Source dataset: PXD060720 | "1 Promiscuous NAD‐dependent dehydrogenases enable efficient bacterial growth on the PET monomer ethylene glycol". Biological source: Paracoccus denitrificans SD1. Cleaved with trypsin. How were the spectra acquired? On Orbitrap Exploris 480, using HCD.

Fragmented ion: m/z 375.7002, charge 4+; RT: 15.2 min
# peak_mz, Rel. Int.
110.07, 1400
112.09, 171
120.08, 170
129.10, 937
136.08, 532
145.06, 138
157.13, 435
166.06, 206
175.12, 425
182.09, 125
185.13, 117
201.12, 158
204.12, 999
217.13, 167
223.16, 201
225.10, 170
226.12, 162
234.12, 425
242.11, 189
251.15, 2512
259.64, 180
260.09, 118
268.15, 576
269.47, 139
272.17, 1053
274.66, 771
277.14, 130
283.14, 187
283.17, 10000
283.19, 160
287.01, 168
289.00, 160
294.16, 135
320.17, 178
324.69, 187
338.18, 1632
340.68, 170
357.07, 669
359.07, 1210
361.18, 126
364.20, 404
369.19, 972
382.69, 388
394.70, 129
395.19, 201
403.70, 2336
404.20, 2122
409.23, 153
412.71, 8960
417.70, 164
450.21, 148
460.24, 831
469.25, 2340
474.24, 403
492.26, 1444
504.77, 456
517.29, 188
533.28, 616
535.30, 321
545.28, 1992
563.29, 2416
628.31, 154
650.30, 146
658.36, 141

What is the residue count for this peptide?
It has 14 residues.

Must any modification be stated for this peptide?
Modifications to report: none.

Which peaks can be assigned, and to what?
m/z 175.12: y1
m/z 272.17: y2
m/z 283.17: y4++
m/z 340.68: y5++
m/z 369.19: y6++
m/z 412.71: y7++
m/z 469.25: y8++
m/z 504.77: y9++
m/z 533.28: y10++
m/z 251.15: b2
m/z 338.18: b3
m/z 492.26: b5
m/z 563.29: b6
m/z 274.66: y4-NH3++
m/z 403.70: y7-H2O++
m/z 404.20: y7-NH3++
m/z 460.24: y8-H2O++
m/z 320.17: b3-H2O
m/z 474.24: b5-H2O
m/z 545.28: b6-H2O
m/z 658.36: b7-H2O
m/z 223.16: a2
m/z 535.30: a6
m/z 145.06: internal SG
m/z 157.13: internal AL-CO
m/z 185.13: internal AL
m/z 201.12: internal LS
m/z 225.10: internal HS
m/z 226.12: internal PGA
m/z 242.11: internal SPG
m/z 260.09: internal SGD
m/z 110.07: H immonium
m/z 112.09: R-NH3 immonium

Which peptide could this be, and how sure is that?
LHSPGALSGDHRPR
Certainty: firm, 99%

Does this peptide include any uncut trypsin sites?
None present.